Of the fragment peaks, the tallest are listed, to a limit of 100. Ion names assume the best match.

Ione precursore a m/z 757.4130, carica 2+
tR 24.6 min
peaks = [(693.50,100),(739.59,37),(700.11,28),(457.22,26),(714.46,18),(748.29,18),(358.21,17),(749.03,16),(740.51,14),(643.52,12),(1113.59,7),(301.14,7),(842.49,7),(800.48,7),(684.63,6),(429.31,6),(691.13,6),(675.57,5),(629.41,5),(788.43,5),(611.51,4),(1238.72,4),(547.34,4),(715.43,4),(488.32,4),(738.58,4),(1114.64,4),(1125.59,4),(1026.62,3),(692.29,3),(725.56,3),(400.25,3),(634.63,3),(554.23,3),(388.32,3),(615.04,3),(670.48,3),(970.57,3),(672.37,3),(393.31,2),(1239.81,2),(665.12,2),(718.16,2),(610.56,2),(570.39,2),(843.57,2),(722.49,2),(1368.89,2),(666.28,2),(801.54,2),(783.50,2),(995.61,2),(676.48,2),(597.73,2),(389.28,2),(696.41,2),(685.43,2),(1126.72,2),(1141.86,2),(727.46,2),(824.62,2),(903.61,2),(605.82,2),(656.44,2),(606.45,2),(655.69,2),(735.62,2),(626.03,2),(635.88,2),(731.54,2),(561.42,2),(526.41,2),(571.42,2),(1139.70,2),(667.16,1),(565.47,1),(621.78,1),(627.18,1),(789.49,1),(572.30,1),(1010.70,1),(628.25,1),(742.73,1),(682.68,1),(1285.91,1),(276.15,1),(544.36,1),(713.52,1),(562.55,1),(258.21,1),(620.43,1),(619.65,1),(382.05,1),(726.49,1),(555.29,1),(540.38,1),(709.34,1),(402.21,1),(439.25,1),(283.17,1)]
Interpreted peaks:
y4: 488.32
y6 +PE: 714.46
y7 +K: 842.49
y8 +K: 970.57
y11++ +SGN: 615.04
y12++ +G: 643.52
y13++ +L: 700.11
b7: 672.37
b8 +K: 800.48
b10 +PE: 1026.62
b11 +V: 1125.59
b12 +L: 1238.72
b8-NH3: 783.50
p-H2O++: 748.29
y6 isotope: 715.43
b8 isotope: 801.54
y7 isotope: 843.57
b11 isotope: 1126.72
b12 isotope: 1239.81
Match: DLGSGNKKPEVLEK, probability 0.99
Mods: none
Elemental formula: C65H112N18O23
Monoisotopic mass: 1512.8148 Da
Error: -2.2 ppm
Matched intensity: 25%
Bond coverage: 9 of 13
Protein: L-fucose isomerase (SAMN02745229_03250, A0A1M6BYV3)
Precursor neutral mass: 1512.811 Da
Stretches of unproven order: S4-N6, P9-E10, E13-K14

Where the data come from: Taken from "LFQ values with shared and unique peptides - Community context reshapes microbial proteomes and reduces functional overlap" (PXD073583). Sample details: medium: YCFA medium. Cleavage enzyme: trypsin. MS/MS fragmentation: CID. The fragment scans are low resolution (about ±0.5 m/z).